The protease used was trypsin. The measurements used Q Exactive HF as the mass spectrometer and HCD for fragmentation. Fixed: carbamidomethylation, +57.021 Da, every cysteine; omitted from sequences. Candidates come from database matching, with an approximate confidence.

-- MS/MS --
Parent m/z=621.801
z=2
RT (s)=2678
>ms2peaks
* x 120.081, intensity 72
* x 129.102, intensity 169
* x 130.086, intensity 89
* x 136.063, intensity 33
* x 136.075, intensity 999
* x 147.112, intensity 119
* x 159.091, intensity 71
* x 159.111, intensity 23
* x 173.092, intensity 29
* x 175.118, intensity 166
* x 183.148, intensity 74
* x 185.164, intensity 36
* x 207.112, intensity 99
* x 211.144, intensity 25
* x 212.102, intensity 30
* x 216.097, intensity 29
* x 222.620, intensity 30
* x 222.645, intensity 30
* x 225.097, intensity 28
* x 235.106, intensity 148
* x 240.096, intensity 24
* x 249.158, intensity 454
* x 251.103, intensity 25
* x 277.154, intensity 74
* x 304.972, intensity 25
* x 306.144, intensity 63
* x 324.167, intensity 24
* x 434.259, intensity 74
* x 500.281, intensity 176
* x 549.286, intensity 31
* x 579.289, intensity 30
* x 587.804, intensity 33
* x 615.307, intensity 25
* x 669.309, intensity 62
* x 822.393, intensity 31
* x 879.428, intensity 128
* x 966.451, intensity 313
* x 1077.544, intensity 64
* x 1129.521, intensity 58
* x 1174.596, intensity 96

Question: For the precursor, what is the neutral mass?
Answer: The m/z less the proton mass (1.00728), all multiplied by 2, is 1241.587 Da.

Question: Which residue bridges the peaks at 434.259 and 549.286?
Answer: The step is 115.027; aspartate (D) has residue mass 115.027 and matches it.

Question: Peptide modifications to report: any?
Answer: Modifications to report: none.

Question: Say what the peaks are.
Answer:
m/z 147.112: y1+ +K
m/z 434.259: y4+ +STV
m/z 549.286: y5+ +D
m/z 822.393: y7+ +SW
m/z 966.451: y9+ +SG
m/z 1129.521: y10+ +Y
m/z 277.154: b2+ +LY
m/z 129.102: y1-H2O+
m/z 130.086: y1-NH3+
m/z 249.158: a2+
m/z 251.103: YS internal
m/z 136.075: imm Y
m/z 159.091: imm W

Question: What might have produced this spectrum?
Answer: LYSGSWDSTVK, 0.99

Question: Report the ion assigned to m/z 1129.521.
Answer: The peak at m/z 1129.521 is assigned to y10+, which represents the last 10 residues (YSGSWDSTVK), charge 1+.